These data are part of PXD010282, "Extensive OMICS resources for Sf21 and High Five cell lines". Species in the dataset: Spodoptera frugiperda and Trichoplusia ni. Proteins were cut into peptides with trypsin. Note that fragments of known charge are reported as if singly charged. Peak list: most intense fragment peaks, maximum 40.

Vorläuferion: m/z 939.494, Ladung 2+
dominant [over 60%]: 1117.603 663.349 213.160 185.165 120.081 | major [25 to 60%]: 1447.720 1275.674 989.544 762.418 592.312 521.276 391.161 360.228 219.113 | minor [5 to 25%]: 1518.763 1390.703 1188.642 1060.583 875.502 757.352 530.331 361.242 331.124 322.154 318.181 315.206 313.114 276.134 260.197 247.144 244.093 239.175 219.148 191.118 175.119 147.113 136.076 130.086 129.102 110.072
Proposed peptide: IVFAGDSAGANLVAAC[+57.0215]TLK (high, 99%)
Modifications: carbamidomethylation on C16; Share of listed intensity explained: 90%; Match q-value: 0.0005; Precursor neutral mass: 1876.973 Da; Order not fixed by the main ion series: I1-V2
Fragment annotation:
147.113: y1
260.197: y2
361.242: y3
521.276: y4
592.312: y5
663.349: y6
762.418: y7
875.502: y8
989.544: y9
1060.583: y10
1117.603: y11
1188.642: y12
1275.674: y13
1390.703: y14
1447.720: y15
1518.763: y16
213.160: b2
360.228: b3
129.102: y1-H2O
130.086: y1-NH3
185.165: a2
191.118: int FA-CO
219.113: int FA
219.148: int VF-CO
244.093: int AGD
247.144: int VF
276.134: int FAG
318.181: int VFA
331.124: int AGDS
391.161: int FAGD
120.081: immonium F